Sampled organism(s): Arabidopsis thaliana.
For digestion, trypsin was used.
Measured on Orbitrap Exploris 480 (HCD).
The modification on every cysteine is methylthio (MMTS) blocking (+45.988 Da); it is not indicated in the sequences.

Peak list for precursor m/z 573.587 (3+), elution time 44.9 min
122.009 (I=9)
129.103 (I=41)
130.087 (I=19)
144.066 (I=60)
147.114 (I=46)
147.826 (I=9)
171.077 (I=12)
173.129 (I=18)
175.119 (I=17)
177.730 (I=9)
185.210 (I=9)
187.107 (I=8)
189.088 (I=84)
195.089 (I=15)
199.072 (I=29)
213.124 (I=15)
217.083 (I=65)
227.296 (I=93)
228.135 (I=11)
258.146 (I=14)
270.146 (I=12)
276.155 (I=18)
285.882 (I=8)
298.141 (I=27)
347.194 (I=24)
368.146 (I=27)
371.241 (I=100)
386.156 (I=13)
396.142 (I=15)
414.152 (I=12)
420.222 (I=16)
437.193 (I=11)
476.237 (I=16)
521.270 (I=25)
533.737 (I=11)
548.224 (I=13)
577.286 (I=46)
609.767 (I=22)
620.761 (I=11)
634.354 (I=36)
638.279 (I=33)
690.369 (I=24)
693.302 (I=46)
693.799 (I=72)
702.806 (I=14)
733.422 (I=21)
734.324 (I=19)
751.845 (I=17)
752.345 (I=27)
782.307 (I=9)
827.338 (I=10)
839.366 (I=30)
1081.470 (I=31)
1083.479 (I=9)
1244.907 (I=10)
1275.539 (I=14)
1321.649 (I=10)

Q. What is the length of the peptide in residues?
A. Length: 15 residues.

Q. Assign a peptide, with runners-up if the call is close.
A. DTVQGHNQCITEAEK (99%)

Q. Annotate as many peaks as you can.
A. y1+ +K 147.114, y2+ +E 276.155, y3+ +A 347.194, y4+ +E 476.237, y5+ +T 577.286, y6+ +I 690.369, y7+ +C 839.366, y9+ +NQ 1081.470, y10++ +H 609.767, y11+ +G 1275.539, y13++ +VQ 751.845, b2+ +DT 217.083, y1-H2O+ 129.103, y1-NH3+ 130.087, y2-H2O+ 258.146, y12-H2O++ 693.302, y12-NH3++ 693.799, b2-H2O+ 199.072, b3-H2O+ 298.141, b7-H2O+ 734.324, a2+ 189.088, int(GH) 195.089, int(VQ) 228.135, int(QGHN) 437.193, y13++ iso1 752.345

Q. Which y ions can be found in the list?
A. y1, y2, y3, y4, y5, y6, y7, y9, y10, y11 and y13.